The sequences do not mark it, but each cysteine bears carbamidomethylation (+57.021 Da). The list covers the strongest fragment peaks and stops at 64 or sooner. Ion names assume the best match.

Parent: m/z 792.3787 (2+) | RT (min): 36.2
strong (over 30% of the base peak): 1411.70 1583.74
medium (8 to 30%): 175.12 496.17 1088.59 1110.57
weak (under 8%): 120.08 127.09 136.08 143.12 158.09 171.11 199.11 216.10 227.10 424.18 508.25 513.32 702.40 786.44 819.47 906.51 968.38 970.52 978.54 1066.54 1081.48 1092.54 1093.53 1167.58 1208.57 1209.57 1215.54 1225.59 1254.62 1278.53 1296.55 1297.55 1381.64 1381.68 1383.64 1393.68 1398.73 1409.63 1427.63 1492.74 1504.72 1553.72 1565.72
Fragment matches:
158.09	y1-NH3
175.12	y1
496.17	b5
968.38	b9
1088.59	y9
1208.57	y10-NH3
1296.55	b12
1297.55	b12 M+1
1381.64	a13
1393.68	y12-H2O
1409.63	b13
1411.70	y12
1583.74	precursor
Top hit: GDSVDQCALIQSIR + a sodium ion in place of a proton (+21.982 Da) (site open)
Confidence in the match: 0.40

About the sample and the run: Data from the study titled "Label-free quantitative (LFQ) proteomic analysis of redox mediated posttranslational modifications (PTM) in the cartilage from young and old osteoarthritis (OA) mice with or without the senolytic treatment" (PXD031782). Taxonomy: Mus musculus. The sample: strain: C57BL/6; material: knee joint cartilage; health: osteoarthritis (anterior cruciate ligament transection). Peptides were produced with trypsin as the protease. For these measurements the instrument was Q Exactive HF.